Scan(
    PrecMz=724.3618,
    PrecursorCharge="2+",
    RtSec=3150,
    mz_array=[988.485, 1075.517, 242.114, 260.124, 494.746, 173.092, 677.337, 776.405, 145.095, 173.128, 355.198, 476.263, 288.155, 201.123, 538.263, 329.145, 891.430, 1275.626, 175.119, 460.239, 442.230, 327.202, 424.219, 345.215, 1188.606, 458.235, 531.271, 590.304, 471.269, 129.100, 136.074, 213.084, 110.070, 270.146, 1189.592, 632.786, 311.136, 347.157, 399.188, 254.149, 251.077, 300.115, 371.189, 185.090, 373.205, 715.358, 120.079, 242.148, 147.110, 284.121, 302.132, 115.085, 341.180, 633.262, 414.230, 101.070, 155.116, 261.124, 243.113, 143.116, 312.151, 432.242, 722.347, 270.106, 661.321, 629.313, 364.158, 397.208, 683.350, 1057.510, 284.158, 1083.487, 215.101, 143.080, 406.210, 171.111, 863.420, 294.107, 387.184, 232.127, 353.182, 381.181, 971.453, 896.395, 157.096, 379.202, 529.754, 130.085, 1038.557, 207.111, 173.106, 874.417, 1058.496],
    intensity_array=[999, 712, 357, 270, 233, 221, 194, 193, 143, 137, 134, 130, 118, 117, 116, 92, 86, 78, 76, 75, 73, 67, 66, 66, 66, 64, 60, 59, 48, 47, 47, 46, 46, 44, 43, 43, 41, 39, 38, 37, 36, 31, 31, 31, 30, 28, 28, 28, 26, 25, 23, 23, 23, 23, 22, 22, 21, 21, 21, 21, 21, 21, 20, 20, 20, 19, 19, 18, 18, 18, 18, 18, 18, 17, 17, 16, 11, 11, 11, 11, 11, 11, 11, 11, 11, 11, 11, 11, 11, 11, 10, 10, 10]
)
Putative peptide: TASISPDVSNPGFR
Chance of being right: 99%
Next best: none
Monoisotopic mass: 1446.7103 Da
Mass error: -0.9 ppm
Intensity explained: 76%
Bond coverage: 10 of 13
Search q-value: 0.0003
Neutral mass: 1446.709 Da
Assigned peaks: 120.079 [imm(F)], 145.095 [a_2], 173.092 [b_2], 173.128 [int. SI-CO], 175.119 [y_1], 201.123 [int. SI], 215.101 [int. DV], 232.127 [a_3], 242.114 [b_3-H2O], 260.124 [b_3], 270.146 [int. SIS-H2O], 288.155 [int. SIS], 345.215 [a_4], 355.198 [b_4-H2O], 373.205 [b_4], 399.188 [int. SPDV], 432.242 [a_5], 442.230 [b_5-H2O], 460.239 [b_5], 476.263 [y_4], 494.746 [y_9++], 529.754 [y_10-NH3++], 538.263 [y_10++], 590.304 [y_5], 629.313 [y_12-H2O++], 677.337 [y_6], 715.358 [parent-H2O++], 776.405 [y_7], 891.430 [y_8], 971.453 [y_9-NH3], 988.485 [y_9], 1057.510 [y_10-H2O], 1058.496 [y_10-NH3], 1075.517 [y_10], 1188.606 [y_11], 1275.626 [y_12]

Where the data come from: This one is from Methylocystis hydrogenophila. Sample details: strain: SC2; material: cells. The digesting enzyme was trypsin. Analysis was carried out on Q Exactive.